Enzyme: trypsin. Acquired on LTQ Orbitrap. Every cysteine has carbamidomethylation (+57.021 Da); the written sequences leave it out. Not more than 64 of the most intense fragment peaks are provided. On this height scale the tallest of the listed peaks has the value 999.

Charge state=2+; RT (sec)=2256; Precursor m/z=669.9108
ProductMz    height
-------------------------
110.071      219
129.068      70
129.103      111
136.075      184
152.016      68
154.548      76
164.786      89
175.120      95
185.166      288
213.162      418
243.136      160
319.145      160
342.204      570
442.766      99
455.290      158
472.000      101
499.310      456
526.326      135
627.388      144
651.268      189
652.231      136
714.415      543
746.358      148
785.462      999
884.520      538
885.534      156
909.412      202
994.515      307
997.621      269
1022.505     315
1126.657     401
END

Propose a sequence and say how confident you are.
VLELVASKPNLR
Estimated probability: 99%
Next best: none close

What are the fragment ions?
175.120 is y1+, 185.166 is a2+, 213.162 is b2+, 243.136 is internal-LE, 342.204 is b3+, 442.766 is y8++, 455.290 is b4+, 499.310 is y9++, 627.388 is y5+, 714.415 is y6+, 785.462 is y7+, 884.520 is y8+, 997.621 is y9+, 1126.657 is y10+

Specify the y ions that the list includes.
y1, y5, y6, y7, y8, y9 and y10.